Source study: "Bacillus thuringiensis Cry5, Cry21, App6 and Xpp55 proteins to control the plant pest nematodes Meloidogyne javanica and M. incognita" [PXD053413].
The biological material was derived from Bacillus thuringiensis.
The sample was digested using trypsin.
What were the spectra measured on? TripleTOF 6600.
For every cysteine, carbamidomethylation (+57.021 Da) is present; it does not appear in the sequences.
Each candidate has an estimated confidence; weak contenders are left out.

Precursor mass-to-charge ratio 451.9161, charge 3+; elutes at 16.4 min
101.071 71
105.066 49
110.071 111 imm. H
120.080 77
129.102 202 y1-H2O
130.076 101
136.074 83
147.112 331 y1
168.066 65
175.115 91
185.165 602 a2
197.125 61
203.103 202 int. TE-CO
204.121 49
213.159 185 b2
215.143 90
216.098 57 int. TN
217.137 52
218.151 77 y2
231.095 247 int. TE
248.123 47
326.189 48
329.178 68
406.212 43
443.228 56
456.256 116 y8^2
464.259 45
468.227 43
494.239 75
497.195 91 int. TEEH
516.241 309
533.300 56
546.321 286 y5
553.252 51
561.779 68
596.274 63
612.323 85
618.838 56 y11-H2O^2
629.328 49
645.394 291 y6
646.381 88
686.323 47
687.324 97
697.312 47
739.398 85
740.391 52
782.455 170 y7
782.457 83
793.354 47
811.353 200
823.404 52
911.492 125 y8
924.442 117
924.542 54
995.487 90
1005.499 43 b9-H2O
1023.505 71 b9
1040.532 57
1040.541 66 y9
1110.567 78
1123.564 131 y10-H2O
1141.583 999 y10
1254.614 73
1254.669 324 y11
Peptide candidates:
1. VITEEHVTNLAK 99%
Mods: none
Chemical formula: C59H100N16O20
Precursor error: -2.6 ppm
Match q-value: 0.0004